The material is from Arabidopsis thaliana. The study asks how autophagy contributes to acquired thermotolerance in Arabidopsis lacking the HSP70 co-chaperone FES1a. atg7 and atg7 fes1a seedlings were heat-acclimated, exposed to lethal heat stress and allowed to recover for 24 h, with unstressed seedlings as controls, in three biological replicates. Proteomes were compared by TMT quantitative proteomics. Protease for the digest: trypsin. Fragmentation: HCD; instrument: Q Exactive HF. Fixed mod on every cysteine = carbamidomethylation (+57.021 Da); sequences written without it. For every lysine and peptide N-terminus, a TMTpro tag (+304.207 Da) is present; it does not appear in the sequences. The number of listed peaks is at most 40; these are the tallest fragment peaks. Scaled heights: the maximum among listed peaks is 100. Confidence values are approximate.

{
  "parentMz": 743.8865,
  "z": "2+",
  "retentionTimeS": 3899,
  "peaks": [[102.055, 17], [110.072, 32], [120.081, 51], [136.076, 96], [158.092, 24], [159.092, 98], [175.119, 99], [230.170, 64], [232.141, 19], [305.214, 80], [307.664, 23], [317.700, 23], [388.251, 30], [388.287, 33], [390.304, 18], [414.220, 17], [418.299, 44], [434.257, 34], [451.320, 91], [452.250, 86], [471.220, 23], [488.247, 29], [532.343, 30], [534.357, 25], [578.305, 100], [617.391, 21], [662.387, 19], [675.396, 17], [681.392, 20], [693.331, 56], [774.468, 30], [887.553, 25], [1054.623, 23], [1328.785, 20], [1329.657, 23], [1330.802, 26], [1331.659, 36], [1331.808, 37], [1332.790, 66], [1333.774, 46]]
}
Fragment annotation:
mz,ion
120.08,imm F
158.09,y1-NH3
175.12,y1
305.21,cleaved tag
390.30,a1
418.30,b1
532.34,b2
578.31,y5
662.39,b3-NH3
693.33,y6
Top hit: LNFDDNAAFR
P(correct): 0.99
Lower-ranked matches: none close
PTMs: only the fixed ones; Formula: C60[13C]7H100N16[15N]2O20; Monoisotopic mass: 1485.7537 Da; Precursor mass error: +3.2 ppm; Matched intensity: 32%; Bonds covered: 5 of 9; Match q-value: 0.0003; Order not shown by the fragments: F3-D4, N6-F9
Probably co-isolated: EIAGVIIPSER [z=2] - y4 488.25, b4 675.40, b5 774.47, b6 887.55, y10 1054.62